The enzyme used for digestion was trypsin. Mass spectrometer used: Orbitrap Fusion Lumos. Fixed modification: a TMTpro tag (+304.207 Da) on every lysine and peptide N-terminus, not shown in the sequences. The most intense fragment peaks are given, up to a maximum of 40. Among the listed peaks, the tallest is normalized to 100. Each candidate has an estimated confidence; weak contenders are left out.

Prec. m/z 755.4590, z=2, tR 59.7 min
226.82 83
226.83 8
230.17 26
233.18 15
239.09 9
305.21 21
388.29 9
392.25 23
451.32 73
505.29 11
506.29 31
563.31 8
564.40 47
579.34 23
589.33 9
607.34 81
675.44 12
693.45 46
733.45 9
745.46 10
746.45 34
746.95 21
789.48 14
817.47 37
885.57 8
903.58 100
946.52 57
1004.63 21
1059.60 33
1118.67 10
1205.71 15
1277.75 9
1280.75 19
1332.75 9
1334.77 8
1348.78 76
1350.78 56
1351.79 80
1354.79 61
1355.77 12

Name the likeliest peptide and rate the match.
SNTPIELK (99%)

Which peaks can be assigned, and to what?
  903.58 y5
  607.34 b3
  451.32 y1
  946.52 b6
  564.40 y2
  693.45 y3
  817.47 b5
  746.45 parent-H2O^2
  1059.60 b7
  506.29 b2
  392.25 b1
  579.34 a3
  1004.63 y6
  305.21 tag ion
  746.95 parent-NH3^2
  789.48 a5
  675.44 y3-H2O
  1118.67 y7
  589.33 b3-H2O
  885.57 y5-H2O